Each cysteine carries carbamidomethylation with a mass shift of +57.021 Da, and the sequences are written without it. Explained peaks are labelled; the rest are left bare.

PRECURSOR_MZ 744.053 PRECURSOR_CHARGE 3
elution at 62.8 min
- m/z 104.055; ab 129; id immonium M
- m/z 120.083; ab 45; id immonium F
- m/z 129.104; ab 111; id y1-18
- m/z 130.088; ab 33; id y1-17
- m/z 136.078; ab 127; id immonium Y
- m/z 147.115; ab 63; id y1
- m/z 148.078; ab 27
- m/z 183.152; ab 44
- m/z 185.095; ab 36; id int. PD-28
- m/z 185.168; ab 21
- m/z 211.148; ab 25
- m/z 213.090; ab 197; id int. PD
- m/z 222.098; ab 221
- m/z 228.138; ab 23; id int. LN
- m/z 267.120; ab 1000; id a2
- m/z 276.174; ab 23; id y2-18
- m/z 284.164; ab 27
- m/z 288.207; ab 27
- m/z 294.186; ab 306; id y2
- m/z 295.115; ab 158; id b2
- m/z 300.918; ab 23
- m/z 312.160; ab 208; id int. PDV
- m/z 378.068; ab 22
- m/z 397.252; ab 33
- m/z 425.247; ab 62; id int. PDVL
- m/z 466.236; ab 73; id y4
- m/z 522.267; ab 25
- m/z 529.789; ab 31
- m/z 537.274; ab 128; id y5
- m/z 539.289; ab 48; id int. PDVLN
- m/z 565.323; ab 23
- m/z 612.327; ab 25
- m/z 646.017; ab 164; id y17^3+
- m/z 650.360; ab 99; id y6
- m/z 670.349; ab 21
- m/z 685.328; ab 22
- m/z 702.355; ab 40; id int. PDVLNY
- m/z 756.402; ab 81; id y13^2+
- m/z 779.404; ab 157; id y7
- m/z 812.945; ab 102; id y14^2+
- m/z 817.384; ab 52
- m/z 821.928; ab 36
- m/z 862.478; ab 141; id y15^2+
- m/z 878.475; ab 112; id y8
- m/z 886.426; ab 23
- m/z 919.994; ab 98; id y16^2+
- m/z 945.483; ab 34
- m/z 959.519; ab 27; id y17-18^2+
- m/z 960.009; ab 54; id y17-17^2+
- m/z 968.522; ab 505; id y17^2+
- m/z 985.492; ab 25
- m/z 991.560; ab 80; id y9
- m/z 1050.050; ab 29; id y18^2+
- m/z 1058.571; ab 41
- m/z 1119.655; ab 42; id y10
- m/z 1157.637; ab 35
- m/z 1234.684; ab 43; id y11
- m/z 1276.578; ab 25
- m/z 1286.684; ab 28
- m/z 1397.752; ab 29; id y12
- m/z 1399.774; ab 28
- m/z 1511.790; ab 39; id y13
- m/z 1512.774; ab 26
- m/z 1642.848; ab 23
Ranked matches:
- MYPDVLNYDKLVEIAGDFK	confident
Mods: none
Chemical formula: C103H156N22O31S
Calculated mass: 2229.1028 Da
Explained intensity: 82%
Cleavages seen: 17 of 18

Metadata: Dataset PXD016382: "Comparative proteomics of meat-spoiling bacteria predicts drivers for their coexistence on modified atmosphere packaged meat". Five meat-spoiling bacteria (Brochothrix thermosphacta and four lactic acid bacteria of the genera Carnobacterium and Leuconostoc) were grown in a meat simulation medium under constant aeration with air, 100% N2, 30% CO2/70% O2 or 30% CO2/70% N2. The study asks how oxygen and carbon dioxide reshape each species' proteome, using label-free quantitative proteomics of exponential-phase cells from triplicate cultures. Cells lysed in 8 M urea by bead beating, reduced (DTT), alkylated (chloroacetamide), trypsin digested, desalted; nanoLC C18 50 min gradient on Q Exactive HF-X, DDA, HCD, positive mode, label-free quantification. Sample details: material: bacterial cells; medium: meat simulation medium; time: exponential growth phase. Enzyme: trypsin. Acquired on Q Exactive HF-X with HCD.